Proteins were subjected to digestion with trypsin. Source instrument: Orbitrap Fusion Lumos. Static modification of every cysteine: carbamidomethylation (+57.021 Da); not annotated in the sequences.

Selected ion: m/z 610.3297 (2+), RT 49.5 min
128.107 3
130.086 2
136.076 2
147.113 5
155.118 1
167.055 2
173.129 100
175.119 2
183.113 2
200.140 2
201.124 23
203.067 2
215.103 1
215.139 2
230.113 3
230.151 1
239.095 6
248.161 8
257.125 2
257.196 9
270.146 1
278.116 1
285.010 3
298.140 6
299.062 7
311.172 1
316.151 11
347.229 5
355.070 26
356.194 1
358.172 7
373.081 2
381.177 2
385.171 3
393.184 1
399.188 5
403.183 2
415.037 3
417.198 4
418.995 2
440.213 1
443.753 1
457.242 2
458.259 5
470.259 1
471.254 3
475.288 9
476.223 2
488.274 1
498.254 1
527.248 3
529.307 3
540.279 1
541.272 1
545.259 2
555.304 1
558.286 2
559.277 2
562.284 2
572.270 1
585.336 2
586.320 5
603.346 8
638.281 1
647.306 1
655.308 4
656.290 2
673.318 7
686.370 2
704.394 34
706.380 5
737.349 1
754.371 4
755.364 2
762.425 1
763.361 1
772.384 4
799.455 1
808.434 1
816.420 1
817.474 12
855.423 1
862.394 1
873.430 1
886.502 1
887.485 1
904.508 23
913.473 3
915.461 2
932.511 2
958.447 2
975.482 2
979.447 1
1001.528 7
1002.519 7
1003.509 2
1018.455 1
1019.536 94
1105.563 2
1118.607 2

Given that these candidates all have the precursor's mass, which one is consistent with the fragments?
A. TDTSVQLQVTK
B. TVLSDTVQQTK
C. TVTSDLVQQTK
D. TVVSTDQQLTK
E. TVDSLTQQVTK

The answer is E. Matching b and y ions: 6 for A, 7 for B, 6 for C, 6 for D and 14 for E.

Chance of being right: 99%
Peak identities: 130.086 (y1-NH3); 147.113 (y1); 173.129 (a2); 183.113 (b2-H2O); 201.124 (b2); 203.067 (int. DS); 215.103 (int. VD); 215.139 (int. LT); 230.113 (int. TQ); 230.151 (y2-H2O); 248.161 (y2); 257.125 (int. QQ); 298.140 (b3-H2O); 316.151 (b3); 347.229 (y3); 356.194 (int. QQV); 358.172 (int. TQQ); 385.171 (b4-H2O); 403.183 (b4); 417.198 (int. DSLT); 443.753 (y8-H2O++); 457.242 (int. TQQV); 458.259 (y4-NH3); 471.254 (int. LTQQ); 475.288 (y4); 498.254 (b5-H2O); 585.336 (y5-H2O); 586.320 (y5-NH3); 603.346 (y5); 704.394 (y6); 817.474 (y7); 855.423 (b8-H2O); 873.430 (b8); 886.502 (y8-H2O); 887.485 (y8-NH3); 904.508 (y8); 1001.528 (y9-H2O); 1002.519 (y9-NH3); 1019.536 (y9); 1118.607 (y10)